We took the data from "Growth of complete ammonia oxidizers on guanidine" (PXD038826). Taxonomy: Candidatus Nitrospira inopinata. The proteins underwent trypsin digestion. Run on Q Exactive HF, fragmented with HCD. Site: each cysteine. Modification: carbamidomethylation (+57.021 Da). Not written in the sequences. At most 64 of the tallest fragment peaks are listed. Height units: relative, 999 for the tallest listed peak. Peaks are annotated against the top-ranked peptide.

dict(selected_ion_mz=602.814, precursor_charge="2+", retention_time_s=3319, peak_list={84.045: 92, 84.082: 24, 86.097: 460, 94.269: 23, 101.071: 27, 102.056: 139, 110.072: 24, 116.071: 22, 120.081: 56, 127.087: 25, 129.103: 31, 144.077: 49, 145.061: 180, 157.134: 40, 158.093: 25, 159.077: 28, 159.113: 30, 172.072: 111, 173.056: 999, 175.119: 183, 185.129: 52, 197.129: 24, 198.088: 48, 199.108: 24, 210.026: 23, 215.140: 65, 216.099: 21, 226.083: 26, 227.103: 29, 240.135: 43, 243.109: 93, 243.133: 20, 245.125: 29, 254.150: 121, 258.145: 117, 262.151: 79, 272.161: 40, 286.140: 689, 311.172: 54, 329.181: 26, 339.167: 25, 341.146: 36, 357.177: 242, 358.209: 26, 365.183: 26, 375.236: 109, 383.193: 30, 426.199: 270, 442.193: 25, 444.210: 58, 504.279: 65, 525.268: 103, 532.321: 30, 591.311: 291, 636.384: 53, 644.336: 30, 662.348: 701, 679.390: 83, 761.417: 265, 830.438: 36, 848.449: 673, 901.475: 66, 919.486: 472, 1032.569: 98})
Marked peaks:
175.12  y1 +R
262.15  y2 +S
375.24  y3 +L
504.28  y4 +E
591.31  y5 +S
662.35  y6 +A
761.42  y7 +V
848.45  y8 +S
919.49  y9 +A
1032.57  y10 +I
173.06  b1 +[Carbamyl]-E
286.14  b2 +I
357.18  b3 +A
444.21  b4 +S
158.09  y1-NH3
245.13  y2-NH3
358.21  y3-NH3
644.34  y6-H2O
830.44  y8-H2O
901.48  y9-H2O
339.17  b3-H2O
426.20  b4-H2O
525.27  b5-H2O
145.06  a1
258.15  a2
329.18  a3
157.13  internal IA-CO
159.08  internal AS
185.13  internal IA
215.14  internal EL-CO
243.13  internal EL
254.15  internal IAS-H2O
272.16  internal IAS
84.05  imm E-H2O
86.10  imm L/I
102.06  imm E
Possible sequences:
* [Carbamyl]-EIASVASELSR: good, 90%
Elemental formula: C49H85N15O20 | Calculated mass: 1203.6095 Da | Explained intensity: 86% | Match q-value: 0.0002 | Protein: Putative Response regulator (NITINOP_2561, A0A0S4KVX9) | Residues: 426-436 | Species: Candidatus Nitrospira